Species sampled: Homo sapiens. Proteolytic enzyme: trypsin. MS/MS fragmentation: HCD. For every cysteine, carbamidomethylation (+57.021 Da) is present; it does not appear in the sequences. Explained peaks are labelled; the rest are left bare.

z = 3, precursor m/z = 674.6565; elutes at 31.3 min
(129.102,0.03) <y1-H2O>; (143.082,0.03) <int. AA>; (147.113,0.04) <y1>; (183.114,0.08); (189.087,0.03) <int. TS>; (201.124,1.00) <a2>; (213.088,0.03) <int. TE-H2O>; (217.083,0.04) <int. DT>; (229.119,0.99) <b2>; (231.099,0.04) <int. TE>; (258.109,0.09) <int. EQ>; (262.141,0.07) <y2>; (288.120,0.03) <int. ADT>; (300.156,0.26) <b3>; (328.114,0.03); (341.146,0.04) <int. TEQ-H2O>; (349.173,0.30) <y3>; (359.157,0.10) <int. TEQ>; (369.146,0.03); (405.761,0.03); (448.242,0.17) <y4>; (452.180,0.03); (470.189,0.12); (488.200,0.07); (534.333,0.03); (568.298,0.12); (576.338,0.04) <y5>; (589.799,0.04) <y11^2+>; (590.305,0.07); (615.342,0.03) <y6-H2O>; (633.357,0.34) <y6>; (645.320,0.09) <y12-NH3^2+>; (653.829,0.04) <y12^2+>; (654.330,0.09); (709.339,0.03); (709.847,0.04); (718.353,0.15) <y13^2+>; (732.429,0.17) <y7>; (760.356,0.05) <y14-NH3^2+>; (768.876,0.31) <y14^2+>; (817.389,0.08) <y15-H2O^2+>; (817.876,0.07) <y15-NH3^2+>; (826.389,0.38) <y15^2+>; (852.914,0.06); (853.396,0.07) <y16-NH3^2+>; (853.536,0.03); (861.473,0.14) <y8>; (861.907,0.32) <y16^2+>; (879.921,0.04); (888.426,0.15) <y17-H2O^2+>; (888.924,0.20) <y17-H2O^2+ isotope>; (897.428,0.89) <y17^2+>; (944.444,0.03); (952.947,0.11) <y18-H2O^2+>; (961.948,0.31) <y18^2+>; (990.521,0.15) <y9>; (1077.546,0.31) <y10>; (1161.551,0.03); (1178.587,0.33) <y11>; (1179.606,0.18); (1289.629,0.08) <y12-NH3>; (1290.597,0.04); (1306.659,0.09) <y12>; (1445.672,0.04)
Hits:
1) VEAADTEQTSEEVGKVSDK (99%)
Molecular formula: C82H136N22O37; Calculated monoisotopic mass: 2020.9437 Da; Error: +2.0 ppm; Share of listed intensity explained: 87%; Bonds covered: 18 of 18; From protein: Protein Mdm4 (MDM4, O15151); Location: 255-273